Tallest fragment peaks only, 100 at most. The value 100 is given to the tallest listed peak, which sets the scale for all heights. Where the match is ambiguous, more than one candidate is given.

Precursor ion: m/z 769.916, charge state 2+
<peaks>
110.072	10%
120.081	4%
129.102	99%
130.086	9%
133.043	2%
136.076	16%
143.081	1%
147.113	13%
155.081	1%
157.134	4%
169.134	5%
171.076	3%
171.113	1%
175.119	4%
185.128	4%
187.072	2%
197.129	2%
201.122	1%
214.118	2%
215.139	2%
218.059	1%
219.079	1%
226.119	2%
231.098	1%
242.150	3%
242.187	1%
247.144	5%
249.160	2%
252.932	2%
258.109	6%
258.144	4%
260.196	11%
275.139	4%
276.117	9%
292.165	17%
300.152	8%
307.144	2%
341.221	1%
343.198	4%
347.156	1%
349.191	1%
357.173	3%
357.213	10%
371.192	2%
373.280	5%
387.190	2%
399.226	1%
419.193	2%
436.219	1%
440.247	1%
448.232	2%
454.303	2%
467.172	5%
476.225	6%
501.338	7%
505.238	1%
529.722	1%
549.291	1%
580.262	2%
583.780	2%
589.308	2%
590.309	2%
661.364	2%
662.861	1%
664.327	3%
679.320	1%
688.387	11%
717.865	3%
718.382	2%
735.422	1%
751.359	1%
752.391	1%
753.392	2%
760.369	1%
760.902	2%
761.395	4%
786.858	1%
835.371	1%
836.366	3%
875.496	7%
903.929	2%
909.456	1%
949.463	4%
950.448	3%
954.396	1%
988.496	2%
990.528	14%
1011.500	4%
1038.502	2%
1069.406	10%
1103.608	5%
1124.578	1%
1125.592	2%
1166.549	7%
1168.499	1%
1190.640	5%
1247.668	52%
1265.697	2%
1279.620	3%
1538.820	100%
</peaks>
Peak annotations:
y1-H2O 129.102
y1-NH3 130.086
C(cam) immonium 133.043
Y immonium 136.076
y1 147.113
y2-H2O 242.187
int. GSI 258.144
y2 260.196
b2-NH3 275.139
b2 292.165
int. TIQ 343.198
b3 349.191
y3 373.280
b4-NH3 419.193
b4 436.219
y4 501.338
b10^2 583.780
b6 664.327
y12^2 688.387
parent-H2O^2 760.902
parent-NH3^2 761.395
y7 875.496
y8 990.528
b9 1038.502
y9 1103.608
b10 1166.549
y10 1190.640
y11 1247.668
b11 1279.620
parent 1538.820
Peptide matches:
1. YKGSIDC(cam)TIQILK (almost certain, 99%)
Chemical formula: C68H115N17O21S; Theoretical neutral mass: 1537.8174 Da; Share of listed intensity explained: 69%; Cleavages seen: 10 of 12; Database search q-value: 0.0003

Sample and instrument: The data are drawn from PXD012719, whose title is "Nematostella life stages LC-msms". This one is from Nematostella vectensis. Proteolysis: trypsin. The mass spectrometer was Q Exactive. Peaks come from MaxQuant's processed lists, in which most multiply charged fragments are given as 1+.